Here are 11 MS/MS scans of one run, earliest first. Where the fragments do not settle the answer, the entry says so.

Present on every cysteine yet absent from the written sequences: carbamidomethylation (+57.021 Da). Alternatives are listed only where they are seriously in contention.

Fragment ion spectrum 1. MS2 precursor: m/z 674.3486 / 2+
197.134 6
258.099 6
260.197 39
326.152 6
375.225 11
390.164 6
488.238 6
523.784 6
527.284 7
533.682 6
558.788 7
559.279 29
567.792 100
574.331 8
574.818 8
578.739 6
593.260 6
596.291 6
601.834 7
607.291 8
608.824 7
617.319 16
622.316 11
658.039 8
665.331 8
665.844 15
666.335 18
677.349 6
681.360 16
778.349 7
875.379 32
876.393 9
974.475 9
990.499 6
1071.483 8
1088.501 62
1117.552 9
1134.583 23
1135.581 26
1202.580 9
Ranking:
1) NVPVRDYEDLK, 0.99
Fragment ions: y2 260.197 | y3 375.225 | y9-H2O++ 558.788 | y9-NH3++ 559.279 | y9++ 567.792 | y10-NH3++ 608.824 | y10++ 617.319 | precursor-H2O++ 665.331 | precursor-NH3++ 665.844 | b6 681.360 | b9-NH3 1071.483 | b9 1088.501 | y9-NH3 1117.552 | y9 1134.583 | y9 iso1 1135.581

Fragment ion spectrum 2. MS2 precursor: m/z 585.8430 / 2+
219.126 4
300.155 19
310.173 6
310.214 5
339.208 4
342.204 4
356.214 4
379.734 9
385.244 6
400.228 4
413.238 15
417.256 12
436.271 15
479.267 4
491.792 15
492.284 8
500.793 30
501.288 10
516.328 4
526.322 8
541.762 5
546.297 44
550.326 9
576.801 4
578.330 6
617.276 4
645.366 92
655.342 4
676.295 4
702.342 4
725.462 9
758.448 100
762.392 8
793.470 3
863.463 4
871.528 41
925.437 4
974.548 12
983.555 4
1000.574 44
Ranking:
1) AIDLLVEKNR, 0.99
Fragment ions: b3 300.155 | internal IDL 342.204 | a4 385.244 | y3-NH3 400.228 | b4 413.238 | y3 417.256 | y7++ 436.271 | b5 526.322 | y4 546.297 | y9++ 550.326 | y5 645.366 | y6 758.448 | y7 871.528

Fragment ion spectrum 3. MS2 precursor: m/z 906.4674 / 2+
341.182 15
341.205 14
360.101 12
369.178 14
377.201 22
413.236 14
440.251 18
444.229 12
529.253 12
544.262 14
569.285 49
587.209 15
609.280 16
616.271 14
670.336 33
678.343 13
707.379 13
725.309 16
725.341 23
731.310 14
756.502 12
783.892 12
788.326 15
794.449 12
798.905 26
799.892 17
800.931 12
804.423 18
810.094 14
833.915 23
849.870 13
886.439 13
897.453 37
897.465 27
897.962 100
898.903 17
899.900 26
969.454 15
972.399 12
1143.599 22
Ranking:
1) SKYTEDDLKIELETK, 0.60
2) another sequence or form, 0.40
Fragment ions: internal EDD 360.101 | y3 377.201 | b5 609.280 | y13++ 798.905 | precursor-H2O++ 897.465 | precursor-NH3++ 897.962

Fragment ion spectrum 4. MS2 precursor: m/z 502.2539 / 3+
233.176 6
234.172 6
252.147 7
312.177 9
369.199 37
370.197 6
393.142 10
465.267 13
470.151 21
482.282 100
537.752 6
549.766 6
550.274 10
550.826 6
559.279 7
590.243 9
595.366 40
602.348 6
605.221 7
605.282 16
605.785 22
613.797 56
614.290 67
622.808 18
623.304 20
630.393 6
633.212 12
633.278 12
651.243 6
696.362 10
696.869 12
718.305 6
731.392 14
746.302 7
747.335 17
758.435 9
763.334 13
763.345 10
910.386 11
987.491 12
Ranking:
1) FIEENNYIIGHR, 0.99
Fragment ions: y2 312.177 | y3 369.199 | y4 482.282 | y9-NH3++ 549.766 | y5 595.366 | y10-H2O++ 613.797 | y10-NH3++ 614.290 | y10++ 622.808 | y10++ iso1 623.304 | b5 633.278 | b6 747.335 | y6 758.435 | b7 910.386

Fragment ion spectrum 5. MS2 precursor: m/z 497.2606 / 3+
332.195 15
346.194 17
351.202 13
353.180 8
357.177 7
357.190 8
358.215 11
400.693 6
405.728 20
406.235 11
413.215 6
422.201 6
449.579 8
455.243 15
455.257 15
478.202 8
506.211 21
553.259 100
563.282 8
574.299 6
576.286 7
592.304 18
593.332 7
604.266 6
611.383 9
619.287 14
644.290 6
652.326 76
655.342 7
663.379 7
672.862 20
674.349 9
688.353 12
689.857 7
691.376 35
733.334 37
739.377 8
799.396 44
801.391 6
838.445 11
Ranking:
1) KKGYDVFVSDFGK, 0.90
Fragment ions: b6++ 346.194 | y3 351.202 | y5 553.259 | b5-H2O 574.299 | b5 592.304 | y6 652.326 | a6 663.379 | b6-NH3 674.349 | b6 691.376 | y7 799.396 | b7 838.445

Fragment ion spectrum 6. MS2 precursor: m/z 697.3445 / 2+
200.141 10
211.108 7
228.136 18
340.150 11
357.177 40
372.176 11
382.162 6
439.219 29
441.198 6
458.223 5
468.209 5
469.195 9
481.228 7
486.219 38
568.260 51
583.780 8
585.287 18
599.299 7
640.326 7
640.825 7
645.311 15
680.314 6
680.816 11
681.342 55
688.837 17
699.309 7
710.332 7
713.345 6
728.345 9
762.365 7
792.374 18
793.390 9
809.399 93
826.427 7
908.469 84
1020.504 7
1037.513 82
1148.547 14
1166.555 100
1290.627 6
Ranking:
1) QVEEVFEKEEK, 0.90
Fragment ions: a2 200.141 | b2-NH3 211.108 | b2 228.136 | b3-NH3 340.150 | b3 357.177 | a4 458.223 | b4-H2O 468.209 | b4-NH3 469.195 | b4 486.219 | b5-NH3 568.260 | y9++ 583.780 | b5 585.287 | y5-NH3 645.311 | precursor-NH3++ 688.837 | y6-NH3 792.374 | y6 809.399 | y7 908.469 | y8 1037.513 | y9-H2O 1148.547 | y9 1166.555

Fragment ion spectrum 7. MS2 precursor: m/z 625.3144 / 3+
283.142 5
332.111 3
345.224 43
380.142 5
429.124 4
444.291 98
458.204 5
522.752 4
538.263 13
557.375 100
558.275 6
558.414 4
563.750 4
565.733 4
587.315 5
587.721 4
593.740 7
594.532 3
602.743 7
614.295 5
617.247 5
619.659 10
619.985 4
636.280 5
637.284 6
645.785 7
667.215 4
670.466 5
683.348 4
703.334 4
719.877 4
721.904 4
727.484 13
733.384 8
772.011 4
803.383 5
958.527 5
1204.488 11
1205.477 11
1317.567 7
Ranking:
1) DKFFYTDDDGLLVGLR, 0.90
Fragment ions: internal TDD 332.111 | y3 345.224 | internal YTD 380.142 | y4 444.291 | internal FFY 458.204 | b4 538.263 | y5 557.375 | y11++ 587.315 | b10-H2O++ 593.740 | b10++ 602.743 | y6 670.466 | y7 727.484 | y13-H2O++ 733.384 | b10 1204.488 | b11 1317.567

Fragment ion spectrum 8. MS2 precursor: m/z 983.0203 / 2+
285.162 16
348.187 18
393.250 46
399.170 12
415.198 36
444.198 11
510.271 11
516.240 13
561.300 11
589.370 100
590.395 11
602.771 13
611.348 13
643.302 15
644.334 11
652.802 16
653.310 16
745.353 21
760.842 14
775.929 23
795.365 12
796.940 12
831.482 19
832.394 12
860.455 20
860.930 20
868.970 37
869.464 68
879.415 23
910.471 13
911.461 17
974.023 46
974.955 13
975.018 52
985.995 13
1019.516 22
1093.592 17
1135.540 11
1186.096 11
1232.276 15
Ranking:
1) EIWIDSKFDEIPVFVK, 0.90
Fragment ions: y3 393.250 | internal WID 415.198 | y5 589.370 | y10++ 611.348 | precursor-H2O++ 974.023 | b8 1019.516 | y9 1093.592

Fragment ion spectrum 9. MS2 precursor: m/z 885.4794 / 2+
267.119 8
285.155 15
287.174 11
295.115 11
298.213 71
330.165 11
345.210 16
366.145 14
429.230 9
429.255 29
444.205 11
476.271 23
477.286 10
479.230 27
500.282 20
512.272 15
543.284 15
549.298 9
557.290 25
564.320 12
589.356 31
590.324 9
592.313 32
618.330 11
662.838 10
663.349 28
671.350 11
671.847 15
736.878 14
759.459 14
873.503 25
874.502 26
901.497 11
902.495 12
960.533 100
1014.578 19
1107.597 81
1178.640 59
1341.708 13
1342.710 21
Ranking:
1) ALLMYAFSNAVIESIK, 0.99
Fragment ions: internal NAV 285.155 | b3 298.213 | internal IES 330.165 | internal MYA 366.145 | b4 429.255 | y4 476.271 | internal LMYA 479.230 | a5 564.320 | y5 589.356 | b5 592.313 | y12-NH3++ 662.838 | b6 663.349 | y12++ 671.350 | y12++ iso1 671.847 | y13++ 736.878 | y7 759.459 | y8 873.503 | y8 iso1 874.502 | y9 960.533 | y10 1107.597 | y11 1178.640 | y12 1341.708 | y12 iso1 1342.710
Likely co-fragmented peptide: SGAIDIVVIDSVAALTPK, charge 2, m/z 885.01; its peaks: y3 345.210 | b5 444.205 | b6 557.290 | y9 901.497 | y10 1014.578

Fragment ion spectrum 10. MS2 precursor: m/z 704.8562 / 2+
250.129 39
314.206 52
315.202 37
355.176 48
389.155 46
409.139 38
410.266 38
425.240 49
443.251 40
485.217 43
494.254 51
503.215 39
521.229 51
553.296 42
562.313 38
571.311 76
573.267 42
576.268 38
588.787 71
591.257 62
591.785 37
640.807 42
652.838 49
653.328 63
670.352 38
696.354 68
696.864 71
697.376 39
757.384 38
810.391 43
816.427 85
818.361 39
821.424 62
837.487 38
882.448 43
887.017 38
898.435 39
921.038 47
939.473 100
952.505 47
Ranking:
1) SLLEQWSANFTL, 0.90
Fragment ions: b3 314.206 | b4-H2O 425.240 | b4 443.251 | y4 494.254 | b5-H2O 553.296 | b5 571.311 | precursor-NH3++ 696.354 | b6 757.384 | b8-NH3 898.435

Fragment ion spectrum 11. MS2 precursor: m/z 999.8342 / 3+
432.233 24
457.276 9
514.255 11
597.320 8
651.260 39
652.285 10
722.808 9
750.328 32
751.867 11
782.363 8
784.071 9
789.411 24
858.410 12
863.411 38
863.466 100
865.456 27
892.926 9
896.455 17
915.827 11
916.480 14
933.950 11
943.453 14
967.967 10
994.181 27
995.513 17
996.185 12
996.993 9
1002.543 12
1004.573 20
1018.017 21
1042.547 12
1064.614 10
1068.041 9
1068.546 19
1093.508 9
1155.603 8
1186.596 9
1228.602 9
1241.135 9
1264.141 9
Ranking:
1) SGDYDIVITEIGGTVGDIESLPYIESVR, 0.60
2) another sequence or form, 0.40
Fragment ions: y7++ 432.233 | b6 651.260 | b7 750.328 | b8 863.411 | y7 863.466 | y17++ 896.455 | y20++ 1068.041 | y20++ iso1 1068.546 | b10 1093.508

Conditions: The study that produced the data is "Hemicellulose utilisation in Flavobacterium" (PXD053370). Material from Flavobacterium sp. F52 was analysed. Sample details: material: whole cells; medium: minimal A medium with glucose. The proteins had been digested by trypsin. The measurements were made on Orbitrap Fusion.